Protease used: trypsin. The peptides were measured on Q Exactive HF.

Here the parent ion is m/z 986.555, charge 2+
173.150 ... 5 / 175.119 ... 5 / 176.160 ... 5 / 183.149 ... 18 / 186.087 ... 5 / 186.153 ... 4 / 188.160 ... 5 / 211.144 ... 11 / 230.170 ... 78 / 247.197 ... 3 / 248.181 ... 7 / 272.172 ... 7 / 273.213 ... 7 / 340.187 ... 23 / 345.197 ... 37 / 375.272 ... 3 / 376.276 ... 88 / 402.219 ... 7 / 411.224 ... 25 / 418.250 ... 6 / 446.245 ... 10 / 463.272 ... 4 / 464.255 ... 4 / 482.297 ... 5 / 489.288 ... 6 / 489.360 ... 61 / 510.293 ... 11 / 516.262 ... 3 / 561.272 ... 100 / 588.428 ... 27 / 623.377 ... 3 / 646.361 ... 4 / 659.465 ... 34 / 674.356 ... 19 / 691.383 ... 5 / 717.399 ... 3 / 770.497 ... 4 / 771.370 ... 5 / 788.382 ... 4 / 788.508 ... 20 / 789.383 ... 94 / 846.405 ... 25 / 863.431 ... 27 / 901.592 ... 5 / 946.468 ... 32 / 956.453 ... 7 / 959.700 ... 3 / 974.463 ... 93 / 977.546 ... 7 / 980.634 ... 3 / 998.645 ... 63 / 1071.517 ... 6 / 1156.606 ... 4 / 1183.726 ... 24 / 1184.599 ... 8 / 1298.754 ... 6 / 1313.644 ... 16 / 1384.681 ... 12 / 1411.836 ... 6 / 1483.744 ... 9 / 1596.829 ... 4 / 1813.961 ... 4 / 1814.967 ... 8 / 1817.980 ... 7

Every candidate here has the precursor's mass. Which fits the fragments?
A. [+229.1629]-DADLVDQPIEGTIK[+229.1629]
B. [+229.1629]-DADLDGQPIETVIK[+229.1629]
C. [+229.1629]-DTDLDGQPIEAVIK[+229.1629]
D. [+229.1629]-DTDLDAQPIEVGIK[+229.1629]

(C)

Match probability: 99%
Assignments: 183.149: internal PI-CO, 186.087: internal GQ, 211.144: internal PI, 230.170: whole tag, 340.187: internal PIE, 345.197: b1, 376.276: y1, 411.224: internal PIEA, 418.250: a2, 446.245: b2, 489.360: y2, 510.293: internal PIEAV, 561.272: b3, 588.428: y3, 623.377: internal PIEAVI, 646.361: a4, 659.465: y4, 674.356: b4, 770.497: y5-H2O, 771.370: b5-H2O, 788.508: y5, 789.383: b5, 846.405: b6, 901.592: y6, 946.468: a7, 956.453: b7-H2O, 974.463: b7, 977.546: p-H2O^2+, 980.634: y7-H2O, 998.645: y7, 1071.517: b8, 1156.606: a9, 1183.726: y9, 1184.599: b9, 1298.754: y10, 1313.644: b10, 1384.681: b11, 1411.836: y11, 1483.744: b12, 1596.829: b13